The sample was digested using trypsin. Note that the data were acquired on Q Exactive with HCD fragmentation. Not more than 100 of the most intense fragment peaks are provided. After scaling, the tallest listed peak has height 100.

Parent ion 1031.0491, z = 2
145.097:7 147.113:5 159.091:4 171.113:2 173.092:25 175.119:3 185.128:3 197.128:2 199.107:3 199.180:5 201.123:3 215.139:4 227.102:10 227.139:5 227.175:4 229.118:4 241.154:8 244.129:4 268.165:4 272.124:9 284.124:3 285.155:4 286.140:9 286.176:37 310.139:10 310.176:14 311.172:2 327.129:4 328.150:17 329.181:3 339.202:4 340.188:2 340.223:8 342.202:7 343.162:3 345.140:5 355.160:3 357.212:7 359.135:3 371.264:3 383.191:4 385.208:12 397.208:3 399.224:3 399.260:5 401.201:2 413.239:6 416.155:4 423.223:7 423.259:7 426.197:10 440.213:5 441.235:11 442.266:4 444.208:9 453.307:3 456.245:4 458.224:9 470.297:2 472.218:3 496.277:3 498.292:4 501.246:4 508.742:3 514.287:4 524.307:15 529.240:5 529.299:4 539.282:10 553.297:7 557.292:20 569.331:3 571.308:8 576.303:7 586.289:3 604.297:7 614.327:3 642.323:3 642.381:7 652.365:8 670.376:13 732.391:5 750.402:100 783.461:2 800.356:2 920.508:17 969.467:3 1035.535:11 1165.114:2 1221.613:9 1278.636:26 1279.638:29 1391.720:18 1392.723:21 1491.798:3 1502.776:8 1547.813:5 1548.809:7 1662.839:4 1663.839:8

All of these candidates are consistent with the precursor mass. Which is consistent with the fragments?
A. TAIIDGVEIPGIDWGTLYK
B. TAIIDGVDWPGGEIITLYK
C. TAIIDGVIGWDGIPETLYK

Which one? C, TAIIDGVIGWDGIPETLYK. Number of matched b and y ions: 13 for A, 13 for B and 19 for C.

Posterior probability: 0.99
Peaks accounted for:
145.097: a(2)
147.113: y(1)
159.091: imm W
171.113: internal-IG
173.092: b(2)
185.128: internal-AI
197.128: internal-TL-H2O
199.107: internal-PE-CO
199.180: internal-II-CO
201.123: internal-ID-CO
215.139: internal-TL
227.102: internal-PE
227.175: internal-II
229.118: internal-ID
268.165: b(3)-H2O
272.124: internal-DGV
286.140: internal-IDG
286.176: b(3)
310.139: internal-PET-H2O
310.176: y(2)
328.150: internal-PET
340.188: internal-IPE
342.202: internal-IID
359.135: internal-GWD
371.264: a(4)
383.191: internal-DGIP
385.208: internal-IDGV
397.208: internal-GIPE
399.224: internal-IIDG
399.260: b(4)
413.239: internal-AIID
416.155: internal-GWDG
423.259: y(3)
441.235: internal-IPET
472.218: internal-IGWD
496.277: b(5)-H2O
514.287: b(5)
524.307: y(4)
553.297: b(6)-H2O
571.308: b(6)
604.297: internal-PETLY
642.381: a(7)
652.365: b(7)-H2O
670.376: b(7)
732.391: y(6)-H2O
750.402: y(6)
783.461: b(8)
920.508: y(8)
1035.535: y(9)
1221.613: y(10)
1278.636: y(11)
1279.638: y(11) iso1
1391.720: y(12)
1392.723: y(12) iso1
1547.813: y(14)
1548.809: y(14) iso1
1662.839: y(15)
1663.839: y(15) iso1